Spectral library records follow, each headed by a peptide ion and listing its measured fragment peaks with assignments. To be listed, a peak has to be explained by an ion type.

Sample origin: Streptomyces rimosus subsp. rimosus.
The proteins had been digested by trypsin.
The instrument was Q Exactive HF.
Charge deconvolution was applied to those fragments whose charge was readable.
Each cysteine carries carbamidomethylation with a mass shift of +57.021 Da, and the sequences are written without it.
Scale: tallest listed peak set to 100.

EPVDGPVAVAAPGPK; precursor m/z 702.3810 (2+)
- 102.056[10%] <a1>
- 129.103[37%] <y1-H2O>
- 147.113[20%] <y1>
- 199.108[26%] <a2>
- 209.092[25%] <b2-H2O>
- 226.119[9%] <internal-APG>
- 226.155[17%] <y2-H2O>
- 227.103[25%] <b2>
- 242.151[8%] <internal-AVA>
- 244.166[65%] <y2>
- 270.108[16%] <internal-DGP>
- 272.123[23%] <internal-VDG>
- 323.172[10%] <internal-APGP>
- 398.243[100%] <y4>
- 423.189[15%] <b4-H2O>
- 469.279[25%] <y5>
- 480.208[22%] <b5-H2O>
- 540.315[33%] <y6>
- 639.384[36%] <y7>
- 710.425[77%] <y8>
- 809.487[12%] <y9>
- 906.545[42%] <y10>
- 963.566[27%] <y11>
- 1078.590[30%] <y12>
- 1274.716[14%] <y14>
P(correct): 0.99